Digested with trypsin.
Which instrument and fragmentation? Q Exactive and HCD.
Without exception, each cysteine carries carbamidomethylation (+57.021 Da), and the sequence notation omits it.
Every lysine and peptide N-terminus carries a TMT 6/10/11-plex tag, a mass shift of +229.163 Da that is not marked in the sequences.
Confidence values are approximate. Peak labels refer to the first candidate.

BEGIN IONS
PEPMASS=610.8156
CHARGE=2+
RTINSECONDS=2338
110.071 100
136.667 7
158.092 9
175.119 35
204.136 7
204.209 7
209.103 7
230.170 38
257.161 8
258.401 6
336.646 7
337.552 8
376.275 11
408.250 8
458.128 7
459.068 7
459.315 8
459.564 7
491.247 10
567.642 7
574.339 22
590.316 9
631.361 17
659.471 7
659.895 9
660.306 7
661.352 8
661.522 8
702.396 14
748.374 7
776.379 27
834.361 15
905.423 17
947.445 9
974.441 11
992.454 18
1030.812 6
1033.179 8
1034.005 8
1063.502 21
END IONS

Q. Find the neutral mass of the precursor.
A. 1219.617 Da, obtained as 2 × (m/z − 1.00728).

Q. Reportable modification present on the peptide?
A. No reportable modification.

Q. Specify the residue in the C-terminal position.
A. The residue is arginine (R).

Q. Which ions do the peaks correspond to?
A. 175.12 (y1 +R), 748.37 (y6), 834.36 (b5), 947.45 (b6 +I), 158.09 (y1-NH3), 257.16 (y2-NH3), 230.17 (tag ion)

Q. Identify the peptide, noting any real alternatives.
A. NENCSIVR
Probability: 0.98

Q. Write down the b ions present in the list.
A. b5 and b6.

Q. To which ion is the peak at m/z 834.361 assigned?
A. mz=834.361; ion=b5; description=the first 5 residues (NENCS), charge 1+